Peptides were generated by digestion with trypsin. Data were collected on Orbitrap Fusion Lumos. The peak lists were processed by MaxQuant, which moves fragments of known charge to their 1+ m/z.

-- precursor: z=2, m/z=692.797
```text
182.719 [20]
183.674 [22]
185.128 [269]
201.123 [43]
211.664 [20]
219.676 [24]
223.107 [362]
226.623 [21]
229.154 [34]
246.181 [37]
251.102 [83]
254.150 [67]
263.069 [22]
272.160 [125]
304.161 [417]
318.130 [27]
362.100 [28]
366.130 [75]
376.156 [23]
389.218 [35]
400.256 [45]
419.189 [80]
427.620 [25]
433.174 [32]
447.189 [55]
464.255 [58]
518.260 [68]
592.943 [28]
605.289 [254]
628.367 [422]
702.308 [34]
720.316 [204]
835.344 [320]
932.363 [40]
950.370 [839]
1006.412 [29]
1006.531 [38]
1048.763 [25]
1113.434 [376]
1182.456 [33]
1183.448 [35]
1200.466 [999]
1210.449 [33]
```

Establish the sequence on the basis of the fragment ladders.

The precursor at m/z 692.797, charge 2+, has a neutral mass of 1383.579 Da.

y series | from C-terminus | start H2O + H+ (19.018):
y2 304.161: +285.143 = a mass that would fit E + R, or V + W
y3 419.189: +115.028 = D
y4 518.260: +99.071 = V
y5 605.289: +87.029 = S
y6 720.316: +115.027 = D
y7 835.344: +115.028 = D
y8 950.370: +115.026 = D
y9 1113.434: +163.064 = Y
y10 1200.466: +87.032 = S
From the final y ion to the whole peptide (MH+): 184.12 = a mass that would fit A + L/I

b ladder, read from the N-terminal end, beginning with a proton (1.007):
b2 185.128: +184.121 = a mass that would fit A + L/I
b3 272.160: +87.032 = S

Sequence with mass gaps: [184.121]SYDDDSVD[285.143].

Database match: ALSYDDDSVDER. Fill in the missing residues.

AL accounts for the 184.121 gap (calc. 184.121).
ER accounts for the 285.143 gap (calc. 285.144).
Total: 1383.579 Da calculated, 1383.579 Da from the precursor.

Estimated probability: 0.99
Peaks accounted for: 185.128 (b2); 201.123 (internal LS); 223.107 (internal SY-CO); 251.102 (internal SY); 254.150 (b3-H2O); 272.160 (b3); 304.161 (y2); 366.130 (internal SYD); 419.189 (y3); 518.260 (y4); 605.289 (y5); 702.308 (y6-H2O); 720.316 (y6); 835.344 (y7); 932.363 (y8-H2O); 950.370 (y8); 1113.434 (y9); 1182.456 (y10-H2O); 1183.448 (y10-NH3); 1200.466 (y10)